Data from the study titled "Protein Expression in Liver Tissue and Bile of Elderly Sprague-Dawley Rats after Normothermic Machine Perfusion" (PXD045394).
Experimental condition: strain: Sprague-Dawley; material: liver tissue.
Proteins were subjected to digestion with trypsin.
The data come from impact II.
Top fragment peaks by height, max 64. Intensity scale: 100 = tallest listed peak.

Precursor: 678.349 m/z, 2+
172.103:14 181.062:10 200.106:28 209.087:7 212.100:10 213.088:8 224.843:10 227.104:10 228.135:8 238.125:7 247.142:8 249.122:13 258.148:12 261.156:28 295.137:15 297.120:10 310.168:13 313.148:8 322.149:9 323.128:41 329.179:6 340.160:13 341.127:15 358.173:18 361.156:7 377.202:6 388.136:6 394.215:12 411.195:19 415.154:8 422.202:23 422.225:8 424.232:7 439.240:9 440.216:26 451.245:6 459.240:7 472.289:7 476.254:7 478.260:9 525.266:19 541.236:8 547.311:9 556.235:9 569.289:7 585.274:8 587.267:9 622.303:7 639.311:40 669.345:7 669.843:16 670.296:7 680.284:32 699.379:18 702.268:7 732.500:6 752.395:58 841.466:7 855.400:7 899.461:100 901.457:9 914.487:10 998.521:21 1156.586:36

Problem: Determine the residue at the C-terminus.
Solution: The residue is lysine (K).

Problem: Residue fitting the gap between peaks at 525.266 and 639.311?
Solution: The residue matching the gap of 114.045 is asparagine (N), residue mass 114.043.

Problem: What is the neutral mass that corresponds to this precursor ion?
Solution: Multiplying (m/z − 1.00728) by 2 gives a neutral mass of 1354.683 Da.

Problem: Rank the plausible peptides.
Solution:
#1 QAGTVFINTYNK | high, 99%

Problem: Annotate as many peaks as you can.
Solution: 261.156: y2 | 525.266: y4 | 639.311: y5 | 752.395: y6 | 899.461: y7 | 200.106: b2 | 358.173: b4 | 340.160: b4-18 | 440.216: b5-17 | 699.379: b7-18 | 669.345: parent-18^2 | 669.843: parent-17^2 | 228.135: int(IN) | 247.142: int(VF) | 476.254: int(FINT)

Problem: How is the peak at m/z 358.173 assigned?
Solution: For m/z 358.173, the assignment is b4: the first 4 residues (QAGT), charge 1+.

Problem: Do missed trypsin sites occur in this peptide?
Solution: No, none.